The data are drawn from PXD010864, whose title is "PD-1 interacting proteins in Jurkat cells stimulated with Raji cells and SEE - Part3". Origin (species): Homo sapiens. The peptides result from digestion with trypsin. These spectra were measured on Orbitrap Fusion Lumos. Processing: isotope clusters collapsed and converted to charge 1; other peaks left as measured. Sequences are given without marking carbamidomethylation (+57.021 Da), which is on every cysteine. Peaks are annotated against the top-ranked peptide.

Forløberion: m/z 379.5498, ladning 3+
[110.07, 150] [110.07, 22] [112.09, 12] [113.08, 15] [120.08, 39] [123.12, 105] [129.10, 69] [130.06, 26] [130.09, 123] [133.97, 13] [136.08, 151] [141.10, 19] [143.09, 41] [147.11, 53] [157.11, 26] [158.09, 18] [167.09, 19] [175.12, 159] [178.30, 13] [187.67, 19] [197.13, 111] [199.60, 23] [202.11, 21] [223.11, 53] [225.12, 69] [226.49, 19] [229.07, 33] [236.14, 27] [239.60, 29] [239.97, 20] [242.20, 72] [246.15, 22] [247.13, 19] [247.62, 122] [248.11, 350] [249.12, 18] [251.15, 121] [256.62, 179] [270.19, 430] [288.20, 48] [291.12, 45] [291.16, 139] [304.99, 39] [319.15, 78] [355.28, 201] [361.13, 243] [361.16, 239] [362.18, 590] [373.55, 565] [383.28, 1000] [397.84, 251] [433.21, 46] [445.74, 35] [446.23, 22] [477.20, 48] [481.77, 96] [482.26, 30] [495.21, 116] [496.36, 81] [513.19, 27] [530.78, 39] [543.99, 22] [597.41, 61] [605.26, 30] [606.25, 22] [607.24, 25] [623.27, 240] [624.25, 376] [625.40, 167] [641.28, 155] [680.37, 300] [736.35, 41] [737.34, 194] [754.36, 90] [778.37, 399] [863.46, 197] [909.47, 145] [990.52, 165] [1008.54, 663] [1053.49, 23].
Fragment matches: y1 +K at 147.11 | y4²⁺ +D(ca)LV at 256.62 | y5 +E at 641.28 | y6 +L at 754.36 | b2 +RL at 270.19 | b3 +L at 383.28 | b4 +L at 496.36 | b5 +E at 625.40 | b6 +D(ca) at 778.37 | b7²⁺ +L at 446.23 | b8 +V at 990.52 | y1-H2O at 129.10 | y1-NH3 at 130.09 | y4-NH3 at 495.21 | y4-H2O²⁺ at 247.62 | y4-NH3²⁺ at 248.11 | y5-H2O at 623.27 | y5-NH3 at 624.25 | y6-H2O at 736.35 | y6-NH3 at 737.34 | y8-NH3²⁺ at 482.26 | a2 at 242.20 | a3 at 355.28 | a5 at 597.41 | precursor-H2O³⁺ at 373.55 | immonium R-NH3 at 112.09
Suggested sequence: RLLLEDLVK and a calcium ion in place of two protons (+37.947 Da), position not fixed by the fragments
Posterior probability: 0.90
Protein match: Acetyl-CoA carboxylase 1 (ACACA, Q13085)
Residues: 2221-2229
Measured neutral mass: 1135.628 Da